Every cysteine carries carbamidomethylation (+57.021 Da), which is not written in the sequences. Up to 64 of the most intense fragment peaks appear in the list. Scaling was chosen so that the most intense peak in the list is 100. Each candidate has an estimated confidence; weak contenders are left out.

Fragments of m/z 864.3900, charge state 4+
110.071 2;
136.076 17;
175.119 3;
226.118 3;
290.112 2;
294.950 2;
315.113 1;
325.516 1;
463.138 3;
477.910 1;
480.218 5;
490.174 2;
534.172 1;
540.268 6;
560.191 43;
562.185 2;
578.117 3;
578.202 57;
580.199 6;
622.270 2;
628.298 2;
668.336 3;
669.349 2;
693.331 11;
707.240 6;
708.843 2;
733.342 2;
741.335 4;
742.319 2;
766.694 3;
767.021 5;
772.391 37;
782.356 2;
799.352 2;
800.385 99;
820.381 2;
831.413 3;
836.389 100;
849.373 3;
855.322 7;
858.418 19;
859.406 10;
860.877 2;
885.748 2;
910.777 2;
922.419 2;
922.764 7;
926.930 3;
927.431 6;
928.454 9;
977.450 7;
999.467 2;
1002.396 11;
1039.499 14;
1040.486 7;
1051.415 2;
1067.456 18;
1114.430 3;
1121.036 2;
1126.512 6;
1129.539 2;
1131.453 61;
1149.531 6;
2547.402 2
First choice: GSYSM(ox)MQDQLGYPQHPGLNAHGAAQMQPMHR
Probability correct: 0.45
Lower-ranked matches: GSYSMM(ox)QDQLGYPQHPGLNAHGAAQMQPMHR [0.40]
The peaks do not settle the modification site.
Species: Homo sapiens
Interpreted peaks (top candidate): imm(H) (110.071), imm(Y) (136.076), y(1) (175.119), b(3)-H2O (290.112), y(4) (540.268), y(5) (668.336), y(19) 3+ (693.331), y(21) 3+ (766.694), y(6)-NH3 (782.356), y(16) 2+ (858.418), y(17) 2+ (926.930), y(7) (927.431), y(19) 2+ (1039.499), y(20) 2+ (1121.036), y(10) (1126.512), y(21) 2+ (1149.531)

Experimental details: The sample is from Homo sapiens. Ion dissociation was performed by HCD.